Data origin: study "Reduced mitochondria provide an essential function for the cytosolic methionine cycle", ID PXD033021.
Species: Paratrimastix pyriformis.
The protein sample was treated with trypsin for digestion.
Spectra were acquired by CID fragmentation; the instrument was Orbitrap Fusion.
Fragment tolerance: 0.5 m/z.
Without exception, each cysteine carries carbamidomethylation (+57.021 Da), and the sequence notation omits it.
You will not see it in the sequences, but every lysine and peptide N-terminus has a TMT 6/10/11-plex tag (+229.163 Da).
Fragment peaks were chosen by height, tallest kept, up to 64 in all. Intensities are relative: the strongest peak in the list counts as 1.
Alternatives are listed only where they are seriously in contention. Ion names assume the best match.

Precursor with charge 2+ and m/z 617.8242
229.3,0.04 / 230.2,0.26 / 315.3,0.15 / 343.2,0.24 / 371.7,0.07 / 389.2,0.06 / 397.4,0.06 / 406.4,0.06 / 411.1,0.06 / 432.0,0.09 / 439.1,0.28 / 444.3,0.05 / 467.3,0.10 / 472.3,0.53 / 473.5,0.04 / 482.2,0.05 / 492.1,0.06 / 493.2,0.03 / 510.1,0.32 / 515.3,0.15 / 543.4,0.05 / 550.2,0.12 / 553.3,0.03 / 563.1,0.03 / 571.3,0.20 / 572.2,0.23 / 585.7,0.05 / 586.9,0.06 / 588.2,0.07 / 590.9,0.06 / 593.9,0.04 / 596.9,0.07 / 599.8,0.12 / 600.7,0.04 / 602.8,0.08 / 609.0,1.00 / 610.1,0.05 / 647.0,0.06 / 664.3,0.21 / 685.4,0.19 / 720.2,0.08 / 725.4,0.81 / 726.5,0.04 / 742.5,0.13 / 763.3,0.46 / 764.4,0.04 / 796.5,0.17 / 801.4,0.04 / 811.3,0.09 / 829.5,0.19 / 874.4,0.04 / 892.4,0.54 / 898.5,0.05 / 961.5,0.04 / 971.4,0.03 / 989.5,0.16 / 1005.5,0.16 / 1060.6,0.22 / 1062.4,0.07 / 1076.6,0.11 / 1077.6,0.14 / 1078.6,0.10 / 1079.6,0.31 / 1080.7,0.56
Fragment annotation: prec-H2O++ at 609.0 | b5-NH3 at 725.4 | y8 at 892.4 | b2 at 472.3 | y7 at 763.3 | b1 at 343.2 | b8 at 1060.6 | y6 at 664.3 | b3 at 571.3 | b6 at 829.5 | b4 at 685.4 | b7 at 989.5 | a1 at 315.3 | b5 at 742.5 | y5 at 550.2 | y3-NH3 at 389.2 | a2 at 444.3 | a3 at 543.4 | y8-H2O at 874.4 | a6 at 801.4 | a7 at 961.5 | b2 isotope at 473.5 | y7 isotope at 764.4 | b5-NH3 isotope at 726.5 | b3-H2O at 553.3
Interpretation: LQ[+0.9840]VNGSCAR
Match probability: 0.99
Modified residues: deamidation on Q2 | Precursor error: -0.0 ppm | Bond coverage: 8 of 8 | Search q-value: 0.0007 | Species: Paratrimastix pyriformis | Precursor neutral mass: 1233.634 Da